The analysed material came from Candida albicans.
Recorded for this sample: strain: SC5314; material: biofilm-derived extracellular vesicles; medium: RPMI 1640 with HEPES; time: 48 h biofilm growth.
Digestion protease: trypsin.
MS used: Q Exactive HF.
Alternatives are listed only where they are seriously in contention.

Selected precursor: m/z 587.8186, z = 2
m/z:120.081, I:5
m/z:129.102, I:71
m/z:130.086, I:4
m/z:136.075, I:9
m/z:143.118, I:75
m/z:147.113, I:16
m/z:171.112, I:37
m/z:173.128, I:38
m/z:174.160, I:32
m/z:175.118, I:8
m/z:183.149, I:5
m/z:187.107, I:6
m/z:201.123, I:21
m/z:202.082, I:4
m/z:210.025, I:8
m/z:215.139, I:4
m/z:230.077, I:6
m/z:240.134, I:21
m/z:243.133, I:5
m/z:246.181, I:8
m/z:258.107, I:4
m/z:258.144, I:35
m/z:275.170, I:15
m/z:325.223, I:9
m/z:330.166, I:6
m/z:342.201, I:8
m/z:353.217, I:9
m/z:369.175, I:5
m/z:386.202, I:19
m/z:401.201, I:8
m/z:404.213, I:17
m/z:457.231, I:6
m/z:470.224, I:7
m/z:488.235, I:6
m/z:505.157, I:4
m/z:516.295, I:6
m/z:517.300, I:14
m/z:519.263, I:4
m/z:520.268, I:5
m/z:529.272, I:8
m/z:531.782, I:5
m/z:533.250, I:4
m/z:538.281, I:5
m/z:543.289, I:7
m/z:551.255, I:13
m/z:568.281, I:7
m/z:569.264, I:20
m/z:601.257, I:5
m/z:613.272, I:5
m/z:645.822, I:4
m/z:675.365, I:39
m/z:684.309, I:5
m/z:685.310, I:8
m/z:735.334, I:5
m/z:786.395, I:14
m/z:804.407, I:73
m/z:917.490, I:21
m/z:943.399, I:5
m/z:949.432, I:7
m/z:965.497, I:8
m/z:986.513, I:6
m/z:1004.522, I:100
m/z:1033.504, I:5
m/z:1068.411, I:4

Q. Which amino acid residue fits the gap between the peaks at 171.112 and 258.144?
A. The step is 87.032; serine (S) has residue mass 87.032 and matches it.

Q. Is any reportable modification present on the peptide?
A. Nope.

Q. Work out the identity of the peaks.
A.
* 147.113 = y1 +K
* 275.170 = y2 +Q
* 404.213 = y3 +E
* 517.300 = y4 +I
* 675.365 = y6 +SA
* 804.407 = y7 +E
* 917.490 = y8 +I
* 1004.522 = y9 +S
* 171.112 = b2 +AV
* 258.144 = b3 +S
* 129.102 = y1-H2O
* 130.086 = y1-NH3
* 386.202 = y3-H2O
* 786.395 = y7-H2O
* 986.513 = y9-H2O
* 543.289 = y10-H2O++
* 240.134 = b3-H2O
* 353.217 = b4-H2O
* 143.118 = a2
* 173.128 = internal SI-CO
* 187.107 = internal VS
* 201.123 = internal SI
* 215.139 = internal IE-CO
* 243.133 = internal IE
* 258.107 = internal EQ
* 330.166 = internal SIE
* 401.201 = internal IESA

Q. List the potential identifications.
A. AVSIESAIEQK
Estimated probability: 0.99

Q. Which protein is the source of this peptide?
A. Fatty acid synthase subunit alpha (FAS2, P43098), residues 956 to 966 (not unique: other genes encoding it, 1).